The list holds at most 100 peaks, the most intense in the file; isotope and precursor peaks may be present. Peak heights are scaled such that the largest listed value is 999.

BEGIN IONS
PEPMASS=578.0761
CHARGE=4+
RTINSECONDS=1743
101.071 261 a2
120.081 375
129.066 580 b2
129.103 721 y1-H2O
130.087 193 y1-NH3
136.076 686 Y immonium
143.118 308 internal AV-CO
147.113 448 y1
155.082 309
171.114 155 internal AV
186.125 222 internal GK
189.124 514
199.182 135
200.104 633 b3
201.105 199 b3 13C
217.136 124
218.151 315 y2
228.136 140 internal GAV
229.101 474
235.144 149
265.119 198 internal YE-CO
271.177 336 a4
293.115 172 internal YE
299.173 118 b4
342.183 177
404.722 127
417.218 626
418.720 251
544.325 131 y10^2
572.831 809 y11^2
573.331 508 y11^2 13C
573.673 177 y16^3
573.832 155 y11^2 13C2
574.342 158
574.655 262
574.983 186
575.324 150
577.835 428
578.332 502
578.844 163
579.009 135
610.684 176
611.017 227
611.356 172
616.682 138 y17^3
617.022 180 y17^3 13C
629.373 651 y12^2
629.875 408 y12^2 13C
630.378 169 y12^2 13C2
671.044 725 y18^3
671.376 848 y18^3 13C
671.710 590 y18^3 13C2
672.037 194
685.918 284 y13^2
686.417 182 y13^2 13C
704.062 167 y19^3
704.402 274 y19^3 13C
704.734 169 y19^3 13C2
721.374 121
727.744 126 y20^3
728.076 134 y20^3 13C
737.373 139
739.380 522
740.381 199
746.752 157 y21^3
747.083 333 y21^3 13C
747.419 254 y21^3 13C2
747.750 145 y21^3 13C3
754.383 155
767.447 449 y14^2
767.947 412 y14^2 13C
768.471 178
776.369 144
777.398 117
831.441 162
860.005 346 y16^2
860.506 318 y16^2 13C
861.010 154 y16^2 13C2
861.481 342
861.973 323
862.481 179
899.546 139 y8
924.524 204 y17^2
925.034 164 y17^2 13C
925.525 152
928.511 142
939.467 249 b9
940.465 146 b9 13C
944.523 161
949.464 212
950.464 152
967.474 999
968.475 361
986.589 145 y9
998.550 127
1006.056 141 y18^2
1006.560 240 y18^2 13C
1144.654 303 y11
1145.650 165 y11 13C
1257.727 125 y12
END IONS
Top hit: AGAVYEGKYLLGTSMARPLIAK (99%)
Modifications: none; Formula: C105H173N27O29S; Theoretical neutral mass: 2308.2613 Da; Share of listed intensity explained: 61%; Protein: Argininosuccinate synthase (argG, A0A1M6J1U4); Position in protein: 77-98; Precursor neutral mass: 2308.275 Da; Order taken from the database: G7-K8, M15-I20

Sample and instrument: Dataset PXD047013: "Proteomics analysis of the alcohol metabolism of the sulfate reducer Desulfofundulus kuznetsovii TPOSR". Taxon: Desulfofundulus sp. TPOSR. The sample: strain: TPOSR (DSM 110707); genome: GCF_011393055.1; material: cells; treatment: lactate (20 mM) as electron donor; time: mid-exponential phase. Proteins were proteolysed with trypsin. Data were collected with HCD fragmentation on Orbitrap Exploris 480.